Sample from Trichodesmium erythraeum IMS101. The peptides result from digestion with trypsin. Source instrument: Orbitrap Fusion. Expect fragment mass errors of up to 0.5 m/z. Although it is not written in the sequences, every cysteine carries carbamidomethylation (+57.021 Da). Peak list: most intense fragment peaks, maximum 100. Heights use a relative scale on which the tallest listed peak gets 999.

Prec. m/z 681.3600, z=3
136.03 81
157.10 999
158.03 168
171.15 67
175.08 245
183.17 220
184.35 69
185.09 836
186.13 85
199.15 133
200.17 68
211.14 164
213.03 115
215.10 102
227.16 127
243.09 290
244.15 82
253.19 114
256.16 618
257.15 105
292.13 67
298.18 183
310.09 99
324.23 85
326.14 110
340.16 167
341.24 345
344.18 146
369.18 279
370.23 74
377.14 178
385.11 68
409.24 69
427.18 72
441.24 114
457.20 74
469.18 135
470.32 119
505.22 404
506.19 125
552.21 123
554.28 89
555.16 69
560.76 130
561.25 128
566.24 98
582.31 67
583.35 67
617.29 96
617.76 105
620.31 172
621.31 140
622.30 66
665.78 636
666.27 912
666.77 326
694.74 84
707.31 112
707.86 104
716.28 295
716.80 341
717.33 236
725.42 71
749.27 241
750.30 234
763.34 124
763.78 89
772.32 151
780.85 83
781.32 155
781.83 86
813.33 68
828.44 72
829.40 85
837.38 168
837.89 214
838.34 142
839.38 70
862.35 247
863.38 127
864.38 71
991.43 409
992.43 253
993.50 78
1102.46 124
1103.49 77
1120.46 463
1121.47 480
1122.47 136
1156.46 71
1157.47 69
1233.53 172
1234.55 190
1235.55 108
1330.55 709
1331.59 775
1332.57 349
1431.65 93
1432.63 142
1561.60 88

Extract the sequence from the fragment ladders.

The precursor has m/z 681.3600 and charge 3+, which gives a neutral mass of 2041.058 Da.

y series, read from the C-terminus, starting from water plus a proton (19.018):
y1 175.08: +156.06 = R
y3 377.14: +202.06 = maybe A + M, or D + S, or T + T; order not shown
y4 505.22: +128.08 = K/Q
y5 620.31: +115.09 = D
y6 749.27: +128.96 = E
y7 862.35: +113.08 = L/I
y8 991.43: +129.08 = E
y9 1120.46: +129.03 = E
y10 1233.53: +113.07 = L/I
y11 1330.55: +97.02 = P
y12 1431.65: +101.10 = T
Going from the last y ion to the whole peptide (MH+): 610.42 = a stretch that the mass alone does not identify

The b ladder begins at 1.007 (a proton) and is read from the N-terminus:
b2 185.09: +184.08 = maybe A + L/I, or P + S; order not shown
b3 256.16: +71.07 = A
b4 369.18: +113.02 = L/I

From b 369.18, y 1431.65 and the neutral mass: 242.24 = maybe E + L/I, or K/Q + N; order not shown

Reading, N- to C-terminus: <gap 184.08>AL<gap 242.24>TPLEELED(K/Q)<gap 202.06>R (unresolved stretches are given as masses). I and L are not distinguished.

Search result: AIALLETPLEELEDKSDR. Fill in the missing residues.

Gap 184.08 -> AI (184.121)
Gap 242.24 -> LE (242.127)
Gap 202.06 -> SD (202.059)
The peptide's calculated mass is 2041.058 Da.

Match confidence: confident, 99%
What each peak is:
ion	m/z
y1	175.08
y3	377.14
y4	505.22
y4^2+	253.19
y5	620.31
y6	749.27
y7	862.35
y8	991.43
y9	1120.46
y9^2+	560.76
y10	1233.53
y10^2+	617.76
y11	1330.55
y11^2+	666.27
y12	1431.65
y12^2+	716.80
y13^2+	781.32
y14^2+	837.89
b2	185.09
b3	256.16
b4	369.18
y9-H2O	1102.46
y12-H2O^2+	707.31
y14-H2O^2+	828.44
a4	341.24
a6	583.35
a2 or y1-H2O	157.10
b4 isotope	370.23
y4 isotope	506.19
y7 isotope	863.38
y8 isotope	992.43